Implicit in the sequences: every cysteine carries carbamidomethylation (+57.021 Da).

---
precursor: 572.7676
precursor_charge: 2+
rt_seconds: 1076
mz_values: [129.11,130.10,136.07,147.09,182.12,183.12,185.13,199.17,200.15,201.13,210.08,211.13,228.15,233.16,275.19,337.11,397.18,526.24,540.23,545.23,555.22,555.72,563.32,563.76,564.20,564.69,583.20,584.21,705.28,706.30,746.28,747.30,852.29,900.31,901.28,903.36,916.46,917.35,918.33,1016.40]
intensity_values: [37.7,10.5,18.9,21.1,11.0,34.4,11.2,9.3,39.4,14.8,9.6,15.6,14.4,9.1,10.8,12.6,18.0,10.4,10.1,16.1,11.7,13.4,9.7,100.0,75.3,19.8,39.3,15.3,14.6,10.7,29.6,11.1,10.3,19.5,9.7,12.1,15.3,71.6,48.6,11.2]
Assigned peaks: 147.09 = y1 +K; 397.18 = y3 +SY; 526.24 = y4 +E; 583.20 = y5 +G; 746.28 = y6 +Y; 917.35 = y8 +GN; 1016.40 = y9 +V; 228.15 = b2 +QV; 129.11 = y1-H2O; 900.31 = y8-NH3; 210.08 = b2-H2O; 211.13 = b2-NH3; 545.23 = b5-NH3; 200.15 = a2; 563.76 = parent-H2O²⁺; 136.07 = immonium Y; 584.21 = y5 iso1; 747.30 = y6 iso1; 901.28 = y8-NH3 iso1; 918.33 = y8 iso1
Call: QVGNYGESYK - 0.99
Mass error: +0.9 ppm
Intensity explained: 63%
Order taken from the database: G3-N4, S8-Y9

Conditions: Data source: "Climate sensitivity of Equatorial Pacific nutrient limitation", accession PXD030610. The peptides result from digestion with trypsin. Data were collected on Orbitrap Fusion. Fragment m/z values are accurate only to about 0.5.